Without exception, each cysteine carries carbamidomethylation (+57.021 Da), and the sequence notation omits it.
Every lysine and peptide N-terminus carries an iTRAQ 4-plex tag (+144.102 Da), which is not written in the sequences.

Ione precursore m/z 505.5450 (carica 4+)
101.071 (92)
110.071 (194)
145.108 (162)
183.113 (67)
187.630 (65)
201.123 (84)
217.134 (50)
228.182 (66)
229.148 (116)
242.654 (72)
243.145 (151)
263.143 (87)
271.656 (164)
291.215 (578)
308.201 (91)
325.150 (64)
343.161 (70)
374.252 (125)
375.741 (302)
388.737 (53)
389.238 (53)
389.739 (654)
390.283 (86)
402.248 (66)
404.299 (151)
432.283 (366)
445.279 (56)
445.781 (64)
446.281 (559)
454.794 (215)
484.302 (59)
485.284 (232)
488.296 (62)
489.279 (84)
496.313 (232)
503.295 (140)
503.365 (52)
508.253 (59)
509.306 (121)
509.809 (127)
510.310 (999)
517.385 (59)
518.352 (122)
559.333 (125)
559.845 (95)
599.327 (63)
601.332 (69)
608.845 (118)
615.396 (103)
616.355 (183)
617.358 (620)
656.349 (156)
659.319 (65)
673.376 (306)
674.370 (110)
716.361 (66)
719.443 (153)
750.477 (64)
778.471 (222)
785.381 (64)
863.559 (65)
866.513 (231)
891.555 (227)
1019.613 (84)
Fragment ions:
m/z 291.215: y1 +K
m/z 374.252: y2 +T[Dehydrated]
m/z 187.630: y2++
m/z 559.333: y4 +GQ
m/z 616.355: y5 +G
m/z 673.376: y6 +G
m/z 518.352: b2 +TK
m/z 778.471: b4 +PY
m/z 389.739: b4++
m/z 891.555: b5 +I
m/z 446.281: b5++
m/z 1019.613: b6 +Q
m/z 510.310: b6++
m/z 559.845: b7++ +V
m/z 617.358: b8++ +D
m/z 484.302: y3-H2O
m/z 485.284: y3-NH3
m/z 242.654: y3-H2O++
m/z 243.145: y3-NH3++
m/z 271.656: y4-NH3++
m/z 599.327: y5-NH3
m/z 656.349: y6-NH3
m/z 608.845: b8-NH3++
m/z 750.477: a4
m/z 863.559: a5
m/z 343.161: int QVD
m/z 601.332: int PYIQV
m/z 716.361: int PYIQVD
m/z 101.071: immonium Q
m/z 145.108: whole tag
ID: TKPYIQVDIGGGQT[Dehydrated]K, fairly high
Modifications: dehydration on T14 | Elemental formula: C83[13C]9H151N22[15N]3O25 | Share of listed intensity explained: 63% | Backbone bonds with an ion: 11 of 14 | Organism: Mus musculus | Neutral mass: 2018.151 Da | Residues whose order the peaks leave open: T1-K2, P3-Y4, G12-Q13

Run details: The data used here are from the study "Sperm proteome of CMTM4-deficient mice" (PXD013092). The sample was prepared from Mus musculus. Experimental condition: material: sperm; itraq mix: Cmtm4 knockout and wild type. Proteolysis: trypsin. MS instrument: Q Exactive.